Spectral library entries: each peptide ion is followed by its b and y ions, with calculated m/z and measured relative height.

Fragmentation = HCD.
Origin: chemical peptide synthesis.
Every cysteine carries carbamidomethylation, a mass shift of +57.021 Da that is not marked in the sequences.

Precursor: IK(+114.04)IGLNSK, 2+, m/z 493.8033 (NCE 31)
147.113 80 y1+
234.145 110 y2+
348.188 110 y3+
356.229 180 b2+
437.261 150 y7++
461.272 50 y4+
469.313 90 b3+
518.293 470 y5+
526.335 40 b4+
631.377 999 y6+
639.419 40 b5+
753.462 20 b6+
873.515 350 y7+

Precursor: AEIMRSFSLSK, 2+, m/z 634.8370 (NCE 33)
147.113 529 y1+
201.087 350 b2+
234.145 999 y2+
314.171 110 b3+
347.229 140 y3+
418.210 10 b7++
434.261 110 y4+
461.726 50 b8++
478.255 50 y8++
534.797 370 y9++
561.784 20 b10++
581.329 30 y5+
599.318 110 y10++
601.313 80 b5+
668.361 70 y6+
688.345 50 b6+
824.462 60 y7+
835.413 180 b7+
922.445 529 b8+
955.503 160 y8+
1035.529 639 b9+
1068.587 150 y9+
1122.561 360 b10+

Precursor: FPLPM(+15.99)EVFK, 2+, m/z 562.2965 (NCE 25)
147.113 53 y1+
245.128 421 b2+
294.181 53 y2+
358.213 315 b3+
383.694 105 y6++
440.236 210 y7++
488.762 946 y8++
766.380 999 y6+
879.464 315 y7+
976.517 105 y8+

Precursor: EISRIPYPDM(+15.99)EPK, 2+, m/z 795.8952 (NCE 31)
147.113 90 y1+
243.134 20 b2+
244.166 999 y2+
373.208 20 y3+
486.267 140 b4+
520.244 330 y4+
599.351 180 b5+
635.271 20 y5+
674.832 50 y11++
731.374 100 y12++
732.323 270 y6+
859.467 430 b7+
895.387 20 y7+
992.439 200 y8+
1071.547 500 b9+
1105.523 20 y9+
1218.582 60 b10+
1347.625 360 b11+
1348.657 180 y11+

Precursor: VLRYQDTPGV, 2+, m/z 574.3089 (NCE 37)
118.086 30 y1+
175.108 40 y2+
213.160 50 b2+
272.160 659 y3+
369.261 90 b3+
373.208 20 y4+
388.208 10 b6++
532.324 30 b4+
660.383 70 b5+
775.410 999 b6+
876.457 240 b7+
935.458 20 y8+
1030.532 50 b9+
1048.542 20 y9+

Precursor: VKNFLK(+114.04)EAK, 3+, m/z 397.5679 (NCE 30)
147.113 370 y1+
218.150 579 y2+
228.171 230 b2+
245.145 20 b4++
342.214 150 b3+
347.193 340 y3+
351.711 40 y5++
425.245 30 y6++
489.282 500 b4+
546.314 350 y8++
589.330 999 y4+
602.366 140 b5+
702.414 290 y5+
849.483 380 y6+
963.526 150 y7+

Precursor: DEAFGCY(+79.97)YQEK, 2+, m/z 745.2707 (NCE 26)
147.113 50 y1+
245.077 539 b2+
276.155 40 y2+
316.114 639 b3+
404.214 40 y3+
463.182 60 b4+
485.672 50 y6++
514.183 150 y7++
520.204 30 b5+
567.277 70 y4+
587.717 470 y8++
623.236 200 y9++
680.234 10 b6+
810.307 120 y5+
970.338 160 y6+
1027.359 999 y7+
1174.427 340 y8+
1245.465 110 y9+

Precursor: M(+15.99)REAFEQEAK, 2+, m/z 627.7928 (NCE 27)
147.113 400 y1+
218.150 999 y2+
454.700 200 b7++
519.221 400 b8++
780.334 400 b6+
908.393 200 b7+
1037.436 799 b8+
1108.473 599 b9+

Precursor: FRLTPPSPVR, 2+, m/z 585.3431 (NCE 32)
175.119 999 y1+
274.187 20 y2+
304.177 370 b2+
308.184 50 b5++
326.692 200 y6++
356.711 30 b6++
371.240 100 y3+
400.227 220 b7++
417.261 60 b3+
448.753 60 b8++
458.272 40 y4+
498.287 30 b9++
511.809 90 y9++
518.309 300 b4+
555.325 160 y5+
652.378 959 y6+
753.425 300 y7+
799.446 380 b7+
866.509 679 y8+
995.567 300 b9+

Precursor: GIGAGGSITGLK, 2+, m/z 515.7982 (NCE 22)
147.113 30 y1+
171.113 380 b2+
228.134 190 b3+
299.171 200 b4+
317.218 20 y3+
356.193 50 b5+
366.716 10 y8++
402.235 20 y9++
418.266 30 y4+
430.745 260 y10++
487.287 30 y11++
531.350 20 y5+
618.382 40 y6+
675.404 120 y7+
714.378 20 b9+
732.425 609 y8+
803.462 120 y9+
860.484 999 y10+
884.484 10 b11+

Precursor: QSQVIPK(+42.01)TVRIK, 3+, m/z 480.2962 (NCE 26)
147.113 20 y1+
216.098 50 b2+
344.156 10 b3+
416.298 10 y3+
442.290 999 y7++
443.225 40 b4+
498.832 300 y8++
515.366 20 y4+
548.366 140 y9++
556.309 20 b5+
612.395 60 y10++
616.414 120 y5+
655.911 50 y11++
786.520 40 y6+
883.572 290 y7+

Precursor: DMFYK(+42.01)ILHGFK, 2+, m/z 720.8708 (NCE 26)
147.113 100 y1+
247.075 390 b2+
294.181 50 y2+
351.203 320 y3+
394.143 330 b3+
442.771 40 y7++
488.262 310 y4+
524.303 310 y8++
557.206 70 b4+
597.837 999 y9++
601.346 250 y5+
663.357 220 y10++
714.430 380 y6+
727.312 170 b5+
840.396 130 b6+
884.535 480 y7+
953.480 70 b7+
1047.599 549 y8+
1090.539 140 b8+
1147.560 60 b9+
1194.667 280 y9+
1294.629 130 b10+

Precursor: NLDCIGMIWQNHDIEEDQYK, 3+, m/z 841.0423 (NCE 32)
147.113 270 y1+
228.134 999 b2+
310.176 400 y2+
343.161 280 b3+
438.235 230 y3+
503.192 220 b4+
553.262 230 y4+
645.784 60 y10++
682.304 210 y5+
802.852 460 y12++
811.347 200 y6+
859.394 230 y13++
924.431 240 y7+
924.915 50 y14++
953.425 839 y15++
1009.967 240 y16++
1039.458 320 y8+
1089.983 170 y17++
1147.496 360 y18++
1176.517 190 y9+
1290.560 240 y10+
1604.698 150 y12+